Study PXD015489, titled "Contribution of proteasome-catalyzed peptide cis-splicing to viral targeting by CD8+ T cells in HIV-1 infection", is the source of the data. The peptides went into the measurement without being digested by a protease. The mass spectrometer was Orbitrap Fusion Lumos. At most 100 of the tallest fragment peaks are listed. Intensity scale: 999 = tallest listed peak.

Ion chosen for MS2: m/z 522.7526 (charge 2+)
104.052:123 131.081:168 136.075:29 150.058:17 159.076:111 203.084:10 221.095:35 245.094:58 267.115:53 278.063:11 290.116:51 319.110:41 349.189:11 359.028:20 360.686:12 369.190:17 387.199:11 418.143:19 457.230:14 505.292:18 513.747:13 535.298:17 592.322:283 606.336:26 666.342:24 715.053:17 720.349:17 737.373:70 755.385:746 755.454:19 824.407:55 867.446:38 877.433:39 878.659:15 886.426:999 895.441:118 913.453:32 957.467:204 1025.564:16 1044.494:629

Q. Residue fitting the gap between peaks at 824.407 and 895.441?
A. The gap is 71.034, which matches alanine (A), residue mass 71.037.

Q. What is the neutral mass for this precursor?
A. M = (m/z − 1.00728) × 2 = 1043.491 Da.

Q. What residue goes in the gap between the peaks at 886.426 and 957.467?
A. A difference of 71.041 is observed; it matches alanine (A), residue mass 71.037.

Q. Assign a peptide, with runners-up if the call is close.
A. SAMYSRKAM (0.99)

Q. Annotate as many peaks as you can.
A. 104.052: immonium M | 131.081: a2+ | 136.075: immonium Y | 150.058: y1+ | 159.076: b2+ | 203.084: y2-H2O+ | 221.095: y2+ | 290.116: b3+ | 349.189: y3+ | 369.190: y6-H2O++ | 505.292: y4+ | 513.747: precursor-H2O++ | 535.298: int YSRK | 592.322: y5+ | 737.373: y6-H2O+ | 755.385: y6+ | 824.407: b7+ | 867.446: a8+ | 877.433: b8-H2O+ | 886.426: y7+ | 895.441: b8+ | 957.467: y8+ | 1044.494: precursor+

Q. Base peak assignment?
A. The signal at m/z 886.426 corresponds to y7+, namely the last 7 residues (MYSRKAM), charge 1+.

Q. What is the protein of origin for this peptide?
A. Large ribosomal subunit protein eL6 (RPL6, Q02878), residues 60 to 68.

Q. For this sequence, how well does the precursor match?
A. By calculation the m/z is 522.7519, which means an error of +1.4 ppm.

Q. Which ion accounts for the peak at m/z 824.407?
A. m/z: 824.407 | Ion: b7+ | Description: the first 7 residues (SAMYSRK), charge 1+